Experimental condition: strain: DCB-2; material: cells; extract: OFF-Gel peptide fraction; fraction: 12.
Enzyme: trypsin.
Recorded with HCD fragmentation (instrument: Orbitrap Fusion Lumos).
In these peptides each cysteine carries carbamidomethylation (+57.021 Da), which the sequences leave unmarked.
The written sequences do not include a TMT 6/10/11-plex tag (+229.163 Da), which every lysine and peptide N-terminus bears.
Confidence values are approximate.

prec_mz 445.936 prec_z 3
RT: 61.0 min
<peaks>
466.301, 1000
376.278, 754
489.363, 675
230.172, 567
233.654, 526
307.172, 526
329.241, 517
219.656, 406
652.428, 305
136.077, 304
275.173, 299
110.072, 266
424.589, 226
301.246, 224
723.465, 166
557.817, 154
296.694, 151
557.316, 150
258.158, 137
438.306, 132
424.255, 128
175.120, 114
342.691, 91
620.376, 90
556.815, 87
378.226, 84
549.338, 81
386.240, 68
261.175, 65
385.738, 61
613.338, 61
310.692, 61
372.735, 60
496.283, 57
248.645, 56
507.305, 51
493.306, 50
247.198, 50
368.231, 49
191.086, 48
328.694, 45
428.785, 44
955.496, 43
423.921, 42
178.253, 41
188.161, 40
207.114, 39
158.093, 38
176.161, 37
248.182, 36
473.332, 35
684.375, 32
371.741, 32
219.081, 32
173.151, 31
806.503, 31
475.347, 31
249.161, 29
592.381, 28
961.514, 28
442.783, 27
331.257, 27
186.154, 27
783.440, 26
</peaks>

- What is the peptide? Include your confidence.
  VHM(+15.99)AYLK, probability 99%

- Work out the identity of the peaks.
  376.278 is y1 | 489.363 is y2 | 652.428 is y3 | 723.465 is y4 | 329.241 is b1 | 466.301 is b2 | 233.654 is b2(2+) | 613.338 is b3 | 307.172 is b3(2+) | 684.375 is b4 | 342.691 is b4(2+) | 806.503 is y5-64 | 549.338 is b3-64 | 620.376 is b4-64 | 783.440 is b5-64 | 301.246 is a1 | 438.306 is a2 | 191.086 is int(M(+15.99)A-28) | 219.081 is int(M(+15.99)A) | 110.072 is imm. H | 136.077 is imm. Y | 230.172 is tag ion